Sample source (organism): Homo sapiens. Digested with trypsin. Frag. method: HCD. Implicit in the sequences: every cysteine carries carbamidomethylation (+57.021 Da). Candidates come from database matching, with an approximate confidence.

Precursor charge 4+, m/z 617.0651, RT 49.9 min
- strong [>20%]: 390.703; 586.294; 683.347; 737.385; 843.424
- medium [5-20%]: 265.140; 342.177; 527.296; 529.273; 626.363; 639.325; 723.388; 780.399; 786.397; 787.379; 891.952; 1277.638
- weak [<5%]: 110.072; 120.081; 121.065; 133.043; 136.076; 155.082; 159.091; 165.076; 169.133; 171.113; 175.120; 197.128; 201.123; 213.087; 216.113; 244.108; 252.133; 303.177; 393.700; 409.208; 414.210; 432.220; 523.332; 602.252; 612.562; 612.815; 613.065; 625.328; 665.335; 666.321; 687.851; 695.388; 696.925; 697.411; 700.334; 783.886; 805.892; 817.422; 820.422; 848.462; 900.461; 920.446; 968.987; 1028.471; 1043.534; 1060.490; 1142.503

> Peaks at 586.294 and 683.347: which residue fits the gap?
Delta = 97.053; match: proline (P) (residue mass 97.053).

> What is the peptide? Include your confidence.
  GRAELVCLSGPHPVPDPPGPEGAR, 99%

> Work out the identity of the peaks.
- Imm-H, 110.072
- Imm-C(cam), 133.043
- internal GP, 155.082
- internal PV-28, 169.133
- y1, 175.120
- internal PV, 197.128
- internal LS, 201.123
- internal PD, 213.087
- internal PPG, 252.133
- y5^2, 265.140
- y3, 303.177
- y7^2, 342.177
- y8^2, 390.703
- b7^2, 393.700
- internal PVPD, 409.208
- b4, 414.210
- y4, 432.220
- b5, 527.296
- y5, 529.273
- y6, 586.294
- precursor-18^4, 612.562
- precursor-18^4+i, 612.815
- precursor-18^4+2i, 613.065
- b6, 626.363
- b12^2, 639.325
- y7-18, 665.335
- y7-17, 666.321
- y7, 683.347
- b13^2, 687.851
- b14^2, 737.385
- y8, 780.399
- y16^2, 783.886
- b7, 786.397
- b16^2, 843.424
- b17^2, 891.952
- y18^2, 920.446
- b19^2, 968.987
- b10, 1043.534
- b12, 1277.638

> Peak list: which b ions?
b4, b5, b6, b7, b10, b12, b13, b14, b16, b17 and b19.

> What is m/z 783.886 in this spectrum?
m/z 783.886 is due to y16^2, that is, the last 16 residues (SGPHPVPDPPGPEGAR), charge 2+.

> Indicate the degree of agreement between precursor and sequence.
The computed m/z is 617.0643; the error is therefore +1.3 ppm.